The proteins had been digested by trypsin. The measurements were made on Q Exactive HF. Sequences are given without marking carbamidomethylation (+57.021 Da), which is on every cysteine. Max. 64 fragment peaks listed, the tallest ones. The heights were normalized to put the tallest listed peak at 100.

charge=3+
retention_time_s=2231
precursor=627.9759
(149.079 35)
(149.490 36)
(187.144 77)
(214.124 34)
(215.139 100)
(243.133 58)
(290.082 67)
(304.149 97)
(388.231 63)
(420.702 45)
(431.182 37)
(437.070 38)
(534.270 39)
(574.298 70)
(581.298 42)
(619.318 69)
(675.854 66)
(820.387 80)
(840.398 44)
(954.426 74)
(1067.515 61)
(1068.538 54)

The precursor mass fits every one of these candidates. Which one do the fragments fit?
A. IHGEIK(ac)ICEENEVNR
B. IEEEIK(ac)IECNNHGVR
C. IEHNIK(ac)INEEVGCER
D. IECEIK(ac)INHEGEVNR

D (IECEIK(ac)INHEGEVNR). Matched ions (b and y): 1 for A, 2 for B, 2 for C and 11 for D.

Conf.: confident, 99%
Assigned peaks:
  215.139 a2
  243.133 b2
  290.082 EC internal
  388.231 y3
  420.702 y7++
  534.270 y9++
  574.298 y5
  581.298 b9-H2O++
  619.318 y10++
  675.854 y11++
  820.387 y13++
  840.398 y7
  954.426 y8
  1067.515 y9